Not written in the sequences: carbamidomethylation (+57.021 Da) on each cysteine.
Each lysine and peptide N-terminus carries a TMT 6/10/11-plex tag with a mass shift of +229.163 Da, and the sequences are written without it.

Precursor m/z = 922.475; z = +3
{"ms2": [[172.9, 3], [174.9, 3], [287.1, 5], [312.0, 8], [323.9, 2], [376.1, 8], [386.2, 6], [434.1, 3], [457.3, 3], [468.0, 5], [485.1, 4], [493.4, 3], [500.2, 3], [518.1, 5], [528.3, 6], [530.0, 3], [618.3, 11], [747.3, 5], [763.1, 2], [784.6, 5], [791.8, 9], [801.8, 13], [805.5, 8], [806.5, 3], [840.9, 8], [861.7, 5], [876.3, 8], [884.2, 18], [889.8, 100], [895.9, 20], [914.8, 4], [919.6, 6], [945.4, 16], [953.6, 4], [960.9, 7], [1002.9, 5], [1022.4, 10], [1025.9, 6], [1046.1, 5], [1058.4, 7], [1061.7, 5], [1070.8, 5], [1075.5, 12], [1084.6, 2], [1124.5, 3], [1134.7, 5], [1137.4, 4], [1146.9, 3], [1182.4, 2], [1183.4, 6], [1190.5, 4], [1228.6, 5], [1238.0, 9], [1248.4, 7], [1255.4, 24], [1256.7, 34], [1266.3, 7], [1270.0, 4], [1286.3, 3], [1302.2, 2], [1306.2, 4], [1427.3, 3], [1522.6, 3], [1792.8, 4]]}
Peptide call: GLGAPLTEDQQNRLS[+79.9663]EEIEK
Reliability: 85%
Not ruled out: GLGAPLT[+79.9663]EDQQNRLSEEIEK 15%
The site of the modification is ambiguous.
Modified residues: phosphorylation on S15 | Share of listed intensity explained: 42% | Cleavages seen: 9 of 19 | Protein match: TRIO and F-actin-binding protein (TRIOBP, Q9H2D6) | Protein's organism: Homo sapiens | Precursor neutral mass: 2764.403 Da | Residues whose order the peaks leave open: P5-R13, L14-S15, I18-E19
Assigned peaks (first sequence):
ion	m/z
precursor-H3PO4+++	889.8
y6-H3PO4 or b15++	945.4
y3	618.3
y15-H3PO4++	1022.4
y5	876.3
y1	376.1
b13++	805.5
b16-H3PO4++	960.9
y7-H3PO4	1058.4
b17-H3PO4++	1025.9
y18++	1183.4
b4	528.3
y18-H3PO4++	1134.7
y4	747.3
b1	287.1
y13-H3PO4++	914.8
a4	500.2
b3	457.3

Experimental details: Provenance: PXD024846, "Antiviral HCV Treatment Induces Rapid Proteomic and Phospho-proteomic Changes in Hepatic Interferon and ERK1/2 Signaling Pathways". The sample was sourced from Homo sapiens. Sample details: material: liver biopsy; clinical group: chronic hepatitis C virus infection; treatment: before and after direct-acting antiviral therapy mixed in TMT plex. Mass spectrometer used: Orbitrap Fusion. Fragment masses are of low resolution, good to about 0.5 m/z.